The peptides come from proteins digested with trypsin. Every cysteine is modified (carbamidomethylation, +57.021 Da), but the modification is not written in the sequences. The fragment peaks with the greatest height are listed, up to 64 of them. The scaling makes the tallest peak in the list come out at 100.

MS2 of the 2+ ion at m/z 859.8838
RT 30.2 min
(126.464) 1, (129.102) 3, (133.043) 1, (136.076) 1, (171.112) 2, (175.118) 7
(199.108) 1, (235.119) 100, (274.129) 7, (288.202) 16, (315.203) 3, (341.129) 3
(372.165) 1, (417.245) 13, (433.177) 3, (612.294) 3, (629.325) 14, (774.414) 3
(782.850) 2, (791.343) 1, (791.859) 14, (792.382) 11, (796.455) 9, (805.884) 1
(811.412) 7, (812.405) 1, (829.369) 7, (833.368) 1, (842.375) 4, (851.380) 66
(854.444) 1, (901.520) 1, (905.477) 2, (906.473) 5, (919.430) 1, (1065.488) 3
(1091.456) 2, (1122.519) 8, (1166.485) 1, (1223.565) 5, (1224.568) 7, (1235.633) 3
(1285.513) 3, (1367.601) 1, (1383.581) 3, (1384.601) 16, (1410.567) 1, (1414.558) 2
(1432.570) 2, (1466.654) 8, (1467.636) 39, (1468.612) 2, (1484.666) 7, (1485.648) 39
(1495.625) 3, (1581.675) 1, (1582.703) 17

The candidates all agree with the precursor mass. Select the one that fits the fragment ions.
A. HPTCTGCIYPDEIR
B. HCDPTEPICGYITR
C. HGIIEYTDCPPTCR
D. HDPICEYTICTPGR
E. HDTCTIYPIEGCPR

The answer is HPTCTGCIYPDEIR, option A. b and y ions matched: 15 for A, 3 for B, 4 for C, 4 for D and 4 for E.

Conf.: 0.99
Annotation: {"b2": 235.12, "p-NH3++": 851.38, "y12-NH3": 1467.64, "y2": 288.20, "y5": 629.33, "y3": 417.25, "y6": 792.38, "y9": 1122.52, "y12-H2O": 1466.65, "y1": 175.12, "y10 iso1": 1224.57, "y12": 1484.67, "y10": 1223.57, "y11": 1383.58, "y8": 1065.49, "y10++": 612.29, "y13-NH3++": 782.85, "int PT-CO": 171.11, "y7": 905.48, "int PT": 199.11, "y13": 1581.68, "Y immonium": 136.08, "C(cam) immonium": 133.04, "y13++": 791.34}